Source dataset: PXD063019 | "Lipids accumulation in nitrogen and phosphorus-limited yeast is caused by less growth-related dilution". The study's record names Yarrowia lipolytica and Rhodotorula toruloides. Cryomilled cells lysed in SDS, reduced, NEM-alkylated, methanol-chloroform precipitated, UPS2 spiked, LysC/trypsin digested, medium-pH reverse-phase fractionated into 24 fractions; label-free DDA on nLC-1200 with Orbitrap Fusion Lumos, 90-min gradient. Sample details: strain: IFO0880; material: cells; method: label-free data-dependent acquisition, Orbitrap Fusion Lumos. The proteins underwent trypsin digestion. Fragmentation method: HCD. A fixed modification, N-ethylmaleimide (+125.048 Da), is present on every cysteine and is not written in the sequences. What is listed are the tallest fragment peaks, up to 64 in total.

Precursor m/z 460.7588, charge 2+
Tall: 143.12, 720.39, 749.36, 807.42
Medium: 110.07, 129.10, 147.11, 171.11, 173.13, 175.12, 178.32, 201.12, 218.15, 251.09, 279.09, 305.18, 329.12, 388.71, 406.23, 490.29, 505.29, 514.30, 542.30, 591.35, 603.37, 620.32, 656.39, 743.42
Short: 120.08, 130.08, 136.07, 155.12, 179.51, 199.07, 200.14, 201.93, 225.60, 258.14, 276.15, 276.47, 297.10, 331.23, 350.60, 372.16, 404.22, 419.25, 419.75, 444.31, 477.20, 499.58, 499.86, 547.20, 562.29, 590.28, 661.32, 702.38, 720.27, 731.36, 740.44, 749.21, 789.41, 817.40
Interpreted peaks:
129.10  y1-18
130.08  y1-17
147.11  y1
173.13  a2
200.14  y2-18
201.12  b2
218.15  y2
331.23  y3
444.31  y4
477.20  b4
590.28  b5
591.35  y5
656.39  y6-64
702.38  y6-18
720.39  y6
743.42  y7-64
789.41  y7-18
807.42  y7
Peptide: LSEM[Oxidation]ILAK
Confidence: 99%
Monoisotopic mass: 919.5049 Da
Error: -2.0 ppm
Matched intensity: 41%